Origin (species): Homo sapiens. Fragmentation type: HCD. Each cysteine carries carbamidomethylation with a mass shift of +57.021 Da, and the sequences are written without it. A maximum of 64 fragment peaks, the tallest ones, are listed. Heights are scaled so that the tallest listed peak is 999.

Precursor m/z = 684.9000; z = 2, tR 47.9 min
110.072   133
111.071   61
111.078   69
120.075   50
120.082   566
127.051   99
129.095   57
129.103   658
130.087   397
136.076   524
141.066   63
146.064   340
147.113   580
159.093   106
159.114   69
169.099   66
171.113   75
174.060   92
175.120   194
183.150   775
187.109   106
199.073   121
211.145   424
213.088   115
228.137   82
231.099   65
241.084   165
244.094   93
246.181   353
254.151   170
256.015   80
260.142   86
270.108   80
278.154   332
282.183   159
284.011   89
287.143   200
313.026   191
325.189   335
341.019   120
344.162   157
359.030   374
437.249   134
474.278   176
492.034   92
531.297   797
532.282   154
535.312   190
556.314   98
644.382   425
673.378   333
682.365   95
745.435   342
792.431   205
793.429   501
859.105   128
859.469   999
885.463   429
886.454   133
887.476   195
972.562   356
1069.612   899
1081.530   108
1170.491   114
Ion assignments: 147.113 (y1+ +K), 278.154 (y2+ +M), 474.278 (y4+ +PV), 531.297 (y5+ +G), 644.382 (y6+ +L), 745.435 (y7+ +T), 859.469 (y8+ +N), 972.562 (y9+ +L), 1069.612 (y10+ +P), 535.312 (y10++), 187.109 (b2+ +VS), 129.103 (y1-H2O+), 130.087 (y1-NH3+), 260.142 (y2-H2O+), 169.099 (b2-H2O+), 282.183 (b3-H2O+), 159.114 (a2+), 254.151 (internal GPV), 325.189 (internal PLN)
Match: VSLPLNTLGPVMK, 99%
Modified residues: none
Calculated mass: 1367.7847 Da
Explained intensity: 45%
Backbone bonds with an ion: 10 of 12
Source protein: AP-2 complex subunit beta (AP2B1, P63010)
Protein's organism: Homo sapiens
Measured neutral mass: 1367.785 Da